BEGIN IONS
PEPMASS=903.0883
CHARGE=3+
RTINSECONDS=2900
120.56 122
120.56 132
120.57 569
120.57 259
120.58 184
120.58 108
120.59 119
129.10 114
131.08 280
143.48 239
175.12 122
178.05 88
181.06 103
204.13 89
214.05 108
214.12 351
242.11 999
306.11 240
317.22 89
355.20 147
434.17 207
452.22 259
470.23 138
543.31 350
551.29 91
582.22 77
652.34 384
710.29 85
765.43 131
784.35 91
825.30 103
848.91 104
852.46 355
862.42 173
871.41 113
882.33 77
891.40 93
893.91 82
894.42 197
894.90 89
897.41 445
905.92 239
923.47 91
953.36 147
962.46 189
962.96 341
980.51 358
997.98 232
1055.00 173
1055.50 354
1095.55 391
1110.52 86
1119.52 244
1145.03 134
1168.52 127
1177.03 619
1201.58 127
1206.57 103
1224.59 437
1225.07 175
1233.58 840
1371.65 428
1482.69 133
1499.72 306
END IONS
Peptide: (+26)-SQLDENAIDEQESYRNM(ox)VPEIGK
ID confidence: toss-up, 45%
Also possible: something unlisted (toss-up, 55%)
Measured neutral mass: 2706.243 Da
Fragment matches: 129.10 (y1-H2O+) | 204.13 (y2+) | 214.12 (a2+) | 242.11 (b2+) | 317.22 (y3+) | 355.20 (b3+) | 470.23 (b4+) | 543.31 (y5+) | 784.35 (b7+) | 897.41 (parent-NH3+++) | 905.92 (y15++) | 962.46 (y16++) | 962.96 (y16++ M+1) | 997.98 (y17++) | 1055.00 (y18++) | 1055.50 (y18++ M+1) | 1110.52 (y19-H2O++) | 1119.52 (y19++) | 1145.03 (y20-CH4SO++) | 1168.52 (y20-NH3++) | 1177.03 (y20++) | 1201.58 (y21-CH4SO++) | 1224.59 (y21-H2O++) | 1225.07 (y21-NH3++) | 1233.58 (y21++)

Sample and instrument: Sample source (organism): Caenorhabditis elegans. Sample details: treatment: BS3 cross-linking; dose: 0.5 mM BS3; extract: in-gel trypsin digest of cross-linked bands. Digest: trypsin. Tandem mass spectra were obtained on Orbitrap Ascend.